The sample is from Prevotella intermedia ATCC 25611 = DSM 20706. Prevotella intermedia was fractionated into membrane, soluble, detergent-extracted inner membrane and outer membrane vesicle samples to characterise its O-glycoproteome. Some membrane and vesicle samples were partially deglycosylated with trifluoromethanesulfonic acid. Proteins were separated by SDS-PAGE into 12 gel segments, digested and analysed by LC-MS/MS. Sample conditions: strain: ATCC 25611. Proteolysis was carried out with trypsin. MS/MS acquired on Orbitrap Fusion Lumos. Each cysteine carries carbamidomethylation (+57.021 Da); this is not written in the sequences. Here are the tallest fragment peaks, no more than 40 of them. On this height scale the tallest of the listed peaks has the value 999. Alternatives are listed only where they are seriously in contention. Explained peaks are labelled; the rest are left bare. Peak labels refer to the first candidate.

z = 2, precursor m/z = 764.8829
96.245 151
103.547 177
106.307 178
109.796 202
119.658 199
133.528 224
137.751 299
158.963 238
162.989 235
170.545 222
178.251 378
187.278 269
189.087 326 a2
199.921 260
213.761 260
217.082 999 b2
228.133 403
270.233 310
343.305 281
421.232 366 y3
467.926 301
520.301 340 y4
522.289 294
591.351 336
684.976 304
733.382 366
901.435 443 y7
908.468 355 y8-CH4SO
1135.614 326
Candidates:
* SELNLAM(+15.99)AYVHHK (confidence 90%)
PTMs: oxidation on M7; Elemental formula: C67H105N19O20S; Explained intensity: 31%; Bonds covered: 4 of 12; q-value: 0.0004; Precursor neutral mass: 1527.751 Da; Residues the ladder does not order: S1-E2, L3-A6, M7-Y9, H11-K13